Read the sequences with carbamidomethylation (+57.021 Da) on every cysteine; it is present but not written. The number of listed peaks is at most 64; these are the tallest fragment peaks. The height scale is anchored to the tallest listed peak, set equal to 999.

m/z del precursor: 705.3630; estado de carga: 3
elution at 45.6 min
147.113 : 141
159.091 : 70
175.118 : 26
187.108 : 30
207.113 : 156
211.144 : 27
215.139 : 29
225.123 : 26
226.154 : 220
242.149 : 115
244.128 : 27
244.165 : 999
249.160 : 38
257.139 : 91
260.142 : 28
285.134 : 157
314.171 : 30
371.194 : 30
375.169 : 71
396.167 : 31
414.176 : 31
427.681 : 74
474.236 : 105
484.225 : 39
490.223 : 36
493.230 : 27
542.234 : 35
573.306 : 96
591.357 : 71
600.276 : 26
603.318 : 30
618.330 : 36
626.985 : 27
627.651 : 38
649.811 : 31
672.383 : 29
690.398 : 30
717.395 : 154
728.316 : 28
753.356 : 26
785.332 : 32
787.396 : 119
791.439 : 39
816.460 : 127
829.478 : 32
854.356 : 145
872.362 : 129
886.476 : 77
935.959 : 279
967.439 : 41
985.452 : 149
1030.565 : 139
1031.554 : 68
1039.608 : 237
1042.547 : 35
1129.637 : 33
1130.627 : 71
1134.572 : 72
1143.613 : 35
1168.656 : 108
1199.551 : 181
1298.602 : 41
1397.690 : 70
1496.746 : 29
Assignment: HFEQWGSIVDVVVMKDPK
Estimated probability: 0.99
Other candidates: none close
Mods: none
Elemental formula: C97H148N24O27S
Calculated mass: 2113.0666 Da
Precursor error: +0.2 ppm
Backbone bonds with an ion: 14 of 17
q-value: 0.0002
Observed mass: 2113.067 Da
Order taken from the database: H1-F2, M14-D16
Marked peaks:
147.113 : 141 [y_1]
159.091 : 70 [immonium W]
175.118 : 26 [unknown]
187.108 : 30 [unknown]
207.113 : 156 [unknown]
211.144 : 27 [unknown]
215.139 : 29 [unknown]
225.123 : 26 [unknown]
226.154 : 220 [y_2-H2O]
242.149 : 115 [unknown]
244.128 : 27 [int KD]
244.165 : 999 [y_2]
249.160 : 38 [unknown]
257.139 : 91 [a_2]
260.142 : 28 [int MK]
285.134 : 157 [b_2]
314.171 : 30 [int VDV]
371.194 : 30 [unknown]
375.169 : 71 [int MKD]
396.167 : 31 [b_3-H2O]
414.176 : 31 [b_3]
427.681 : 74 [b_7-H2O 2+]
474.236 : 105 [int VMKD]
484.225 : 39 [b_8-H2O 2+]
490.223 : 36 [unknown]
493.230 : 27 [b_8 2+]
542.234 : 35 [b_4]
573.306 : 96 [unknown]
591.357 : 71 [unknown]
600.276 : 26 [b_10 2+]
603.318 : 30 [unknown]
618.330 : 36 [y_5]
626.985 : 27 [unknown]
627.651 : 38 [unknown]
649.811 : 31 [b_11 2+]
672.383 : 29 [unknown]
690.398 : 30 [unknown]
717.395 : 154 [y_6]
728.316 : 28 [b_5]
753.356 : 26 [unknown]
785.332 : 32 [b_6]
787.396 : 119 [unknown]
791.439 : 39 [unknown]
816.460 : 127 [y_7]
829.478 : 32 [unknown]
854.356 : 145 [b_7-H2O]
872.362 : 129 [b_7]
886.476 : 77 [unknown]
935.959 : 279 [b_16 2+]
967.439 : 41 [b_8-H2O]
985.452 : 149 [b_8]
1030.565 : 139 [y_9]
1031.554 : 68 [unknown]
1039.608 : 237 [unknown]
1042.547 : 35 [unknown]
1129.637 : 33 [y_10]
1130.627 : 71 [unknown]
1134.572 : 72 [unknown]
1143.613 : 35 [unknown]
1168.656 : 108 [unknown]
1199.551 : 181 [b_10]
1298.602 : 41 [b_11]
1397.690 : 70 [b_12]
1496.746 : 29 [b_13]
Probably mixed in: LQEPILLLGEER (2+, m/z 705.40): 175.118 y_1 | 242.149 b_2 | 371.194 b_3 | 490.223 y_4 | 829.478 y_7 | 1039.608 y_9 | 1168.656 y_10

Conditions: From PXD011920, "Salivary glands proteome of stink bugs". Recorded for this sample: material: salivary glands (mature females); extract: soluble protein, trypsin digest. enzyme=trypsin. The experiment used Q Exactive Plus as its mass spectrometer.